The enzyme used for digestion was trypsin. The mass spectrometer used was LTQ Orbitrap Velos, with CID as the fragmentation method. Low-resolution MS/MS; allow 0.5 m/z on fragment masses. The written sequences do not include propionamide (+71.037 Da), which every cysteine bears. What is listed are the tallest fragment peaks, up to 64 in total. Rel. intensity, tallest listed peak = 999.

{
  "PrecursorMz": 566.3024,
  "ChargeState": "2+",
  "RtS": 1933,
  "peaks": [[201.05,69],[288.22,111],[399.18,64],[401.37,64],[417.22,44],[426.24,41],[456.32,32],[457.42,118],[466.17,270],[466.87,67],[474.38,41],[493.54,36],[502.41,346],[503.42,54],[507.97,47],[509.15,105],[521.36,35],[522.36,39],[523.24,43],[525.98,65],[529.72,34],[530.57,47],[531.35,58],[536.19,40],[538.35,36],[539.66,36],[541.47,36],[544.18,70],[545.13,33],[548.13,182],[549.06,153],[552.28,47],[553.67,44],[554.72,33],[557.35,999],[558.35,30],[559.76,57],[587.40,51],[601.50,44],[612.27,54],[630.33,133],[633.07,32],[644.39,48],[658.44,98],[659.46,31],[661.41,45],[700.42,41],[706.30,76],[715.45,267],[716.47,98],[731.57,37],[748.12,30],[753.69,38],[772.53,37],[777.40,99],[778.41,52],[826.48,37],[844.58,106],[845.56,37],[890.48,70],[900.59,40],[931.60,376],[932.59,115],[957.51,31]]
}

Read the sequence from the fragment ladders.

The precursor ion at m/z 566.3024 carries charge 2+, so its neutral mass is 1130.590 Da.

y ladder from the C-terminus, baseline water + proton = 19.018:
y 401.37: +382.35 = a gap, left open
y 502.41: +101.04 = T
y 601.50: +99.09 = V
y 658.44: +56.94 = G
y 715.45: +57.01 = G
y 844.58: +129.13 = E
y 931.60: +87.02 = S
Mass difference, last y ion to MH+: 200.00 = possibly A + E, or L/I + S, or T + V

b series from the N-terminal end, starting value H+ (1.007):
b 417.22: +416.21 = a gap, left open
b 474.38: +57.16 = G
b 531.35: +56.97 = G
b 630.33: +98.98 = V
b 957.51: +327.18 = a gap, left open
Last b -> MH+ - H2O (whole peptide): 156.08 = R

Across the two ladders, b 957.51 to the complement of y 401.37: 226.28 = possibly E + P, or L/I + L/I

Putting the steps together: [200.00 Da]SEGGVT[226.28 Da]R. This is not a full sequence.

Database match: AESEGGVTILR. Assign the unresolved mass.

AE weighs 200.080, for the gap of 200.00.
IL weighs 226.168, for the gap of 226.28.
The peptide's calculated mass is 1130.593 Da.

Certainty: 99%
Peak assignments:
288.22	b3 or y2
399.18	b4-H2O
401.37	y3
417.22	b4
456.32	b5-H2O
457.42	y9-H2O++
474.38	b5
502.41	y4
503.42	y4 isotope
531.35	b6
557.35	p-H2O++
601.50	y5
612.27	b7-H2O
630.33	b7
658.44	y6
659.46	y6 isotope
715.45	y7
716.47	y7 isotope
844.58	y8
845.56	y8 isotope
931.60	y9
932.59	y9 isotope
957.51	b10